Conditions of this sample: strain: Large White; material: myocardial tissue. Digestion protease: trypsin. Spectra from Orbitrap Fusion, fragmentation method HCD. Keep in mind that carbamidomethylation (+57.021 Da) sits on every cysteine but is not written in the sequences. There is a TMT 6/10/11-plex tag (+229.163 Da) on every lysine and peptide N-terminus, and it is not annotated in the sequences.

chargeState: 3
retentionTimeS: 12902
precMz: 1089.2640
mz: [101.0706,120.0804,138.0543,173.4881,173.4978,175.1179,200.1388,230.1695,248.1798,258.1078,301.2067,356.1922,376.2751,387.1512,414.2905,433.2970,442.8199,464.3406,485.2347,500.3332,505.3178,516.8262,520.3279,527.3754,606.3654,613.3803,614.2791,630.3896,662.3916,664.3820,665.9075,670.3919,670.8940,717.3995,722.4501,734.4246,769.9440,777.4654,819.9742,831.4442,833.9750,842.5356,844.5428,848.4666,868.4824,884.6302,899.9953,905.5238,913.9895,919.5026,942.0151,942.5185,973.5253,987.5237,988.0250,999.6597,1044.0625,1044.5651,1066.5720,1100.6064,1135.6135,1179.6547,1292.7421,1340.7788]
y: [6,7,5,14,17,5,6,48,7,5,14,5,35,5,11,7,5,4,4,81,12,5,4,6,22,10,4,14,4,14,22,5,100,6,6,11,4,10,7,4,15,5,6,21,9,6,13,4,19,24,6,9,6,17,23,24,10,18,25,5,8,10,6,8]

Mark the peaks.
y(1): 376.28
y(2): 505.32
y(3): 606.37
y(4): 734.42
y(5): 848.47
y(6): 919.50
y(7): 1066.57
y(8): 1179.65
y(9): 1292.74
b(1): 301.21
b(2): 414.29
b(3): 527.38
b(4): 884.63
b(4)(2+): 442.82
b(5): 999.66
b(5)(2+): 500.33
b(7)(2+): 613.38
b(8): 1340.78
b(8)(2+): 670.89
b(10)(2+): 769.94
b(11)(2+): 833.98
b(12)(2+): 913.99
b(13)(2+): 987.52
b(14)(2+): 1044.06
b(15)(2+): 1100.61
y(4)-17: 717.40
y(5)-17: 831.44
imm Q: 101.07
imm F: 120.08
cleaved tag: 230.17
b(13)(2+) M+1: 988.03
b(14)(2+) M+1: 1044.57

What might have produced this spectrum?
AILKDPEDPTQCFLLFANQTEK - secure

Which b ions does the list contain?
b1, b2, b3, b4, b5, b7, b8, b10, b11, b12, b13, b14 and b15.

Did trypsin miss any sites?
1 skipped, after K4.

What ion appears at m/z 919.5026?
m/z 919.5026 is identified as y(6), representing the last 6 residues (ANQTEK), charge 1+.

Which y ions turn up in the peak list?
y1, y2, y3, y4, y5, y6, y7, y8 and y9.